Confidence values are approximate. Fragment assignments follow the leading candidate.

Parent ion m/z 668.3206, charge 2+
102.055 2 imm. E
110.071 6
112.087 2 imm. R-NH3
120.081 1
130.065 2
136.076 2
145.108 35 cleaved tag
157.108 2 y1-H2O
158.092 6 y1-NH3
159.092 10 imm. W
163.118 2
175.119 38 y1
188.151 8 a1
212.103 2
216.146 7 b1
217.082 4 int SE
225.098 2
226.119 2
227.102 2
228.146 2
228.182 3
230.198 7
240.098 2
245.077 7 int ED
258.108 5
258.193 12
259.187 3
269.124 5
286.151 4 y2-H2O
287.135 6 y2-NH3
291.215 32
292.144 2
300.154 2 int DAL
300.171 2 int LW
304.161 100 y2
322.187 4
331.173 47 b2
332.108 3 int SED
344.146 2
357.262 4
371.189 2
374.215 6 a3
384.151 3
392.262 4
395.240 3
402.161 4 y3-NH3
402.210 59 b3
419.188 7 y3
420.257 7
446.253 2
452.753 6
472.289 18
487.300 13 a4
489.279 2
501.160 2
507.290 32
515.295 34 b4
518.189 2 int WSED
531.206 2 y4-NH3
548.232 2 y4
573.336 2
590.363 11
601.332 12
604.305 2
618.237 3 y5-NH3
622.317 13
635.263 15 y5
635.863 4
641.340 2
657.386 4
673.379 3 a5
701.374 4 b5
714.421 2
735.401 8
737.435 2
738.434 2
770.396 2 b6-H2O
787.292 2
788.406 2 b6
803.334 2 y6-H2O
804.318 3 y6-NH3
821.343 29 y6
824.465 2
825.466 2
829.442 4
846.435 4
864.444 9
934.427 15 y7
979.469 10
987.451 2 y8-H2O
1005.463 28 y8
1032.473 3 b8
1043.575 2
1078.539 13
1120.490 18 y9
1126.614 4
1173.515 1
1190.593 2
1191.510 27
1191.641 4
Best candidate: [+144.1021]-ADALWSEDER
Est. probability: 0.99
Mods: an iTRAQ 4-plex tag on the N-terminus
Molecular formula: C54[13C]3H86N15[15N]O21
Monoisotopic mass: 1334.6224 Da
Bond coverage: 9 of 9
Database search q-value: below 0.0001
Protein's organism: Mus musculus
Observed mass: 1334.627 Da
Order taken from the database: none

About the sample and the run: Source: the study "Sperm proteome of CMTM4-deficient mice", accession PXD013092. The biological source of the sample is Mus musculus. Sample conditions: material: sperm; itraq mix: Cmtm4 knockout and wild type. Digestion: trypsin. Source instrument: Q Exactive.